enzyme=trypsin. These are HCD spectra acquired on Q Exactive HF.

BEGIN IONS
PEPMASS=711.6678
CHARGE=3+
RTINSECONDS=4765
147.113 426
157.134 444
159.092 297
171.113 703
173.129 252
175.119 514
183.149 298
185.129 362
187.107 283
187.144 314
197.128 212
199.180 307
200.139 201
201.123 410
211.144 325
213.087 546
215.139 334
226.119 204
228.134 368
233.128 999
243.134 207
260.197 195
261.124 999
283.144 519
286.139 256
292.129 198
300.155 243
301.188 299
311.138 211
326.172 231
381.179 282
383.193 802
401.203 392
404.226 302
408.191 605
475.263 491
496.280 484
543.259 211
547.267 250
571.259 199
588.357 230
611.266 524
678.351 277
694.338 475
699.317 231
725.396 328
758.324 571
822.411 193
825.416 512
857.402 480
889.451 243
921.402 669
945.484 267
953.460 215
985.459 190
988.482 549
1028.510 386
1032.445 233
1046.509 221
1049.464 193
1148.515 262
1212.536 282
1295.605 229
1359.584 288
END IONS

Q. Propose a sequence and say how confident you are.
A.
1. GIETIPYFYQYFTEM[+15.9949]SK | 99%

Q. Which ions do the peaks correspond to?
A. y_1 = 147.113, b_2 = 171.113, b_3 = 300.155, y_3 = 381.179, b_4-H2O = 383.193, b_4 = 401.203, internal-PYF = 408.191, b_5-H2O = 496.280, y_5 = 611.266, y_6-CH4SO = 694.338, internal-PYFYQ = 699.317, y_7-CH4SO = 857.402, y_7 = 921.402, y_8-CH4SO = 985.459, y_8 = 1049.464, y_9 = 1212.536, y_10 = 1359.584

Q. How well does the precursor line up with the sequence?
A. Referenced to the computed m/z of 711.6677, the error is +0.2 ppm.

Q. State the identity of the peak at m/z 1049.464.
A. The ion y_8 accounts for m/z 1049.464: the last 8 residues (QYFTEMSK), charge 1+.